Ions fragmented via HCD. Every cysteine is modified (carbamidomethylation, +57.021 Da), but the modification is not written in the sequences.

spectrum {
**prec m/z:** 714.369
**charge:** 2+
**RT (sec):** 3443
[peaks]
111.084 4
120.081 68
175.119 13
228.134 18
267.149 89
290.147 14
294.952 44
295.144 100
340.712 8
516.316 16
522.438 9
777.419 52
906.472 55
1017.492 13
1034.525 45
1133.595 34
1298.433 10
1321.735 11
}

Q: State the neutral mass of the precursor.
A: Subtract 1.00728 from the m/z and multiply the result by 2: 1426.723 Da.

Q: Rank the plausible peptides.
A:
#1 FFVQEFNLIDR (confidence 99%)

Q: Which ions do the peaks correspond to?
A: y1 175.119, y2 290.147, y4 516.316, y6 777.419, y7 906.472, y8 1034.525, y9 1133.595, b2 295.144, y8-NH3 1017.492, a2 267.149, int VQ 228.134, imm. F 120.081

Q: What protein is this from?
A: MOB kinase activator 1A (MOB1A, Q9H8S9), residues 188 to 198 (shared; other genes: 1).

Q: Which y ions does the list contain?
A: y1, y2, y4, y6, y7, y8 and y9.